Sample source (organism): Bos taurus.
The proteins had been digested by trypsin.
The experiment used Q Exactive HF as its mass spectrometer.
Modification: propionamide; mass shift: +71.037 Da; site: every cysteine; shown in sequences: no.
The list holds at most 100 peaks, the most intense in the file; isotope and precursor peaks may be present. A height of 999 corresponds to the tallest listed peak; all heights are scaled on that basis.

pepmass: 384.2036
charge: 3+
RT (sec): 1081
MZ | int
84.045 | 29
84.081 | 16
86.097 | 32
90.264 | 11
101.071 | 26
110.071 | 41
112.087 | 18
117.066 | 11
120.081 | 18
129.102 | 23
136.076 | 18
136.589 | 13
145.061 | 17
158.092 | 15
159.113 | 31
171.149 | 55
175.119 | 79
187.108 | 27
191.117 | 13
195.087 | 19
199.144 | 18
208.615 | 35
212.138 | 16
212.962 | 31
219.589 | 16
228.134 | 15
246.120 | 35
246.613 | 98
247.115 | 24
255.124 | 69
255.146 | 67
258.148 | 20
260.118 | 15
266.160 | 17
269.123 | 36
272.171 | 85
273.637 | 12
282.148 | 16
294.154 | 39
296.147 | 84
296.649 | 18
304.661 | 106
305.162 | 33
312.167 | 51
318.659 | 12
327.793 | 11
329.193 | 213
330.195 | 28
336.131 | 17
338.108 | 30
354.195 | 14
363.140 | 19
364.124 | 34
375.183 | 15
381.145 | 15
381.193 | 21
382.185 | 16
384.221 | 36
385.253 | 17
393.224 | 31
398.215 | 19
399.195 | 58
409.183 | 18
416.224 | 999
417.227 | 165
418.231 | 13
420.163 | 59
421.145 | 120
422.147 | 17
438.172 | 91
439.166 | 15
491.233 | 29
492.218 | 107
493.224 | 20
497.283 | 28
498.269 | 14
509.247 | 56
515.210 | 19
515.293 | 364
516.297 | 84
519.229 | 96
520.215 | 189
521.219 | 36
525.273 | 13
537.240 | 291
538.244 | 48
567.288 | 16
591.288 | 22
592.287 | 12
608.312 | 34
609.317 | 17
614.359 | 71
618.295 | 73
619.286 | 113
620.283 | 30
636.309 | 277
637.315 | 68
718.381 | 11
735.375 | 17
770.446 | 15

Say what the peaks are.
84.045,immonium Q-NH3
101.071,a1
110.071,immonium H
112.087,immonium R-NH3
117.066,internal-SG-CO
136.589,y2++
145.061,internal-SG
158.092,y1-NH3
159.113,internal-VS-CO
171.149,internal-VV-CO
175.119,y1
187.108,internal-VS
195.087,internal-HG
199.144,internal-VV
208.615,y4++
219.589,b4++
255.146,y2-NH3
258.148,y5++
260.118,b5-H2O++
269.123,b5++
272.171,y2
294.154,internal-HGV
312.167,y3-NH3
318.659,b6++
329.193,y3
330.195,y3 isotope
363.140,b3-H2O
364.124,b3-NH3
393.224,internal-HGVV
398.215,y4-H2O
399.195,y4-NH3
409.183,internal-DHGV
416.224,y4
417.227,y4 isotope
418.231,y4 2nd isotope
420.163,b4-H2O
421.145,b4-NH3
422.147,b4-NH3 isotope
438.172,b4
497.283,y5-H2O
498.269,y5-NH3
509.247,a5
515.293,y5
516.297,y5 isotope
519.229,b5-H2O
520.215,b5-NH3
521.219,b5-NH3 isotope
537.240,b5
538.244,b5 isotope
608.312,a6
609.317,a6 isotope
614.359,y6
618.295,b6-H2O
619.286,b6-NH3
636.309,b6
637.315,b6 isotope
735.375,b7
770.446,y8

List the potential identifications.
QDHGVVVSGPR
Match probability: 99%

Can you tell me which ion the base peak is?
The peak at m/z 416.224 is assigned to y4, which represents the last 4 residues (SGPR), charge 1+.

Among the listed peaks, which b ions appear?
b4, b5, b6 and b7.